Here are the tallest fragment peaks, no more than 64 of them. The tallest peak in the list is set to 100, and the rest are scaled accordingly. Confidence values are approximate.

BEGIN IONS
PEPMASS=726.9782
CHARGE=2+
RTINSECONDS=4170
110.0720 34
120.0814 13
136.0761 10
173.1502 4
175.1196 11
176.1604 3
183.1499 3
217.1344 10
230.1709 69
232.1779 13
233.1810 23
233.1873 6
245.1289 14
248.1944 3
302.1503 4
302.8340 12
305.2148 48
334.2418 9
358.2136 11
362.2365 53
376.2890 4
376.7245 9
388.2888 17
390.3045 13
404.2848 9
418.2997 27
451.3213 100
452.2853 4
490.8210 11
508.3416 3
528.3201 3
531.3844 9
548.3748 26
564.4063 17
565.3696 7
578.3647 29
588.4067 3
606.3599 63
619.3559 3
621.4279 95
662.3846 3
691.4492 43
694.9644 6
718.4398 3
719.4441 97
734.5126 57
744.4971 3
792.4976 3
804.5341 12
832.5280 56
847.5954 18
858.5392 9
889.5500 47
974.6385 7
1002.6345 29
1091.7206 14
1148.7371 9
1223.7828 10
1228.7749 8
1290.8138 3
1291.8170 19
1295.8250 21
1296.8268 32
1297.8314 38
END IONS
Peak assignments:
120.0814 Imm-F
217.1344 int. PF-CO
245.1289 int. PF
305.2148 whole tag
334.2418 a1
358.2136 int. PFL
362.2365 b1
451.3213 y1
528.3201 int. PFLLG
564.4063 y2
578.3647 a3
606.3599 b3
621.4279 y3
691.4492 a4
719.4441 b4
734.5126 y4
804.5341 a5
832.5280 b5
847.5954 y5
889.5500 b6
974.6385 a7
1002.6345 b7
1091.7206 y7
Best match: (tmtpro)-GPFLLGIK(tmtpro), secure, 99%
Bond coverage: 6 of 7 | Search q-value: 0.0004 | Organism: Mus musculus

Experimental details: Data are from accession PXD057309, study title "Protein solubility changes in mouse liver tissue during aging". The analysed material came from Mus musculus. The study examines how protein solubility changes in mouse liver with age, profiling soluble and insoluble (insolubilome) protein fractions. Liver tissue fractions from mice of different ages were TMT 18-plex labelled, pooled and fractionated, so each run holds all conditions. Conditions of this sample: run type: fraction series; material: liver; fraction: 22. Digest: trypsin. Mass spectrometer: Orbitrap Exploris 480. Fragmentation method: HCD.